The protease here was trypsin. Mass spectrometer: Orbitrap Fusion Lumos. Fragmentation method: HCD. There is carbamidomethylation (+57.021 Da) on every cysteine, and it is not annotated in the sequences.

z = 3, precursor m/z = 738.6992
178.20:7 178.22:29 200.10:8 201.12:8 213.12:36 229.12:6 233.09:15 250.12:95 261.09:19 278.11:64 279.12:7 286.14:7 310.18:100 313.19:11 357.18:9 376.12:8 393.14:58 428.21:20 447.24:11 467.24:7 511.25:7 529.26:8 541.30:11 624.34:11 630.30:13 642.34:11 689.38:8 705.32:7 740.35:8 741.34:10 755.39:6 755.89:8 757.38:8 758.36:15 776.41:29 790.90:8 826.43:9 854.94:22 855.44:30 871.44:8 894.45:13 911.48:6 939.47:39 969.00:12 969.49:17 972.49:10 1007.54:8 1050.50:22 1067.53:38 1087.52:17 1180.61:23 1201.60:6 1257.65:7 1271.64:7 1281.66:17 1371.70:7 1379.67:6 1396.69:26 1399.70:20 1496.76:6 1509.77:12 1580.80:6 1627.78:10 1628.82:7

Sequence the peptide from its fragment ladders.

Precursor (3+) at m/z 738.6992: neutral mass 2213.076 Da.

y ladder (C-terminus first), start = water + proton (19.018):
y2 213.12: +194.10 = tentatively P + P
y3 310.18: +97.06 = P
y4 447.24: +137.06 = H
y ion 689.38: +242.14 = a gap that could be E + L/I, or K + N
y ion 776.41: +87.03 = S
y ion 939.47: +163.06 = Y
y ion 1067.53: +128.06 = Q
y ion 1180.61: +113.08 = L/I
y ion 1281.66: +101.05 = T
y ion 1396.69: +115.03 = D
y ion 1509.77: +113.08 = L/I
y ion 1580.80: +71.03 = A
End of the y ladder to MH+: 633.28 = unidentified residues

b fragments, read from the N-terminus, starting with one proton (1.007):
b2 278.11: +277.10 = a gap that could be N + Y
b3 393.14: +115.03 = D
b ion 705.32: +312.18 = unidentified residues

Across the two ladders, b 393.14 to the complement of y 1580.80: 241.15 = a gap that could be L/I + Q

Sequence with mass gaps: [gap 277.10]D[gap 241.15]ALDTLQYS[gap 242.14]HP[gap 194.10]. Mass does not tell L from I, so L stands for either.

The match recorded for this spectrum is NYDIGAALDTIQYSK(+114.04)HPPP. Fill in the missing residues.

NY accounts for the 277.10 gap (calc. 277.106).
IGA accounts for the 241.15 gap (calc. 241.143).
K(+114.04) accounts for the 242.14 gap (calc. 242.138).
PP accounts for the 194.10 gap (calc. 194.106).
Total: 2213.075 Da calculated, 2213.076 Da from the precursor.

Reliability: 99%
Assigned peaks: 213.12 y2+, 310.18 y3+, 447.24 y4+, 689.38 y5+, 776.41 y6+, 939.47 y7+, 1067.53 y8+, 1180.61 y9+, 1281.66 y10+, 1396.69 y11+, 1509.77 y12+, 755.39 y12++, 1580.80 y13+, 790.90 y13++, 826.43 y14++, 854.94 y15++, 911.48 y16++, 969.00 y17++, 278.11 b2+, 393.14 b3+, 705.32 b7+, 1379.67 y11-NH3+, 261.09 b2-NH3+, 376.12 b3-NH3+, 250.12 a2+, 200.10 int GAA, 201.12 int DI-CO, 229.12 int DI, 286.14 int DIG, 313.19 int IGAA, 357.18 int DIGA, 467.24 int SK(+114.04)H, 630.30 int YSK(+114.04)H, 855.44 y15++ 13C